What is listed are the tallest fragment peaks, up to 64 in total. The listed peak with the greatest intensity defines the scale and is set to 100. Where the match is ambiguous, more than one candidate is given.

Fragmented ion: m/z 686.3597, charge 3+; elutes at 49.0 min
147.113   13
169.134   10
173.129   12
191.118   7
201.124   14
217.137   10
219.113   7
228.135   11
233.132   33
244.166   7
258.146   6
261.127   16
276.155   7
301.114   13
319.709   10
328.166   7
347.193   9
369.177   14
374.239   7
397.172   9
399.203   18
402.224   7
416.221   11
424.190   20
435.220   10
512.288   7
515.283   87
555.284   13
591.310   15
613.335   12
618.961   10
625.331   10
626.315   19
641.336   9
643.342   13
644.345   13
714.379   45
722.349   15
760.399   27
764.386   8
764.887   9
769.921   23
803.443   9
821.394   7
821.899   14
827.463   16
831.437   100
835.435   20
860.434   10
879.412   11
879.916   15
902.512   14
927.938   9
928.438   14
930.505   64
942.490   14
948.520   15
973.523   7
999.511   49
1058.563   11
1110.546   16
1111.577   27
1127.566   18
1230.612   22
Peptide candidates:
1. DLREVFAVQGN[+0.9840]LAQPAAEK [99%]
Chemical formula: C90H145N25O30; Intensity explained: 61%; Cleavages seen: 13 of 18; Protein match: Phasin (PHA-granule associated protein) (phaP3, Q0K9Q2); Residues: 61-79
Fragment matches: 147.113 -> y1, 276.155 -> y2, 347.193 -> y3, 515.283 -> y5, 258.146 -> y5^2+, 643.342 -> y6, 714.379 -> y7, 827.463 -> y8, 942.490 -> y9, 999.511 -> y10, 1127.566 -> y11, 613.335 -> b5, 760.399 -> b6, 831.437 -> b7, 416.221 -> b7^2+, 930.505 -> b8, 1058.563 -> b9, 1230.612 -> b11, 625.331 -> y6-H2O, 626.315 -> y6-NH3, 1110.546 -> y11-NH3, 555.284 -> y11-H2O^2+, 201.124 -> a2, 803.443 -> a7, 902.512 -> a8, 191.118 -> int. FA-CO, 219.113 -> int. FA, 228.135 -> int. VQ, 301.114 -> int. QGN[+0.9840], 369.177 -> int. PAAE

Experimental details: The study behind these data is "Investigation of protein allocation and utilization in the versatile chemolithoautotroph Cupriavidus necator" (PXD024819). Source species: Cupriavidus necator H16. Recorded for this sample: strain: H16 (DSM 428); genome: GCA_000009285.2; material: whole cells; setting: chemostat steady state; medium: minimal medium, ammonium limitation (fructose carbon source); dilution rate: 0.25 per hour. The protein sample was treated with trypsin for digestion. Measured on Q Exactive HF (HCD).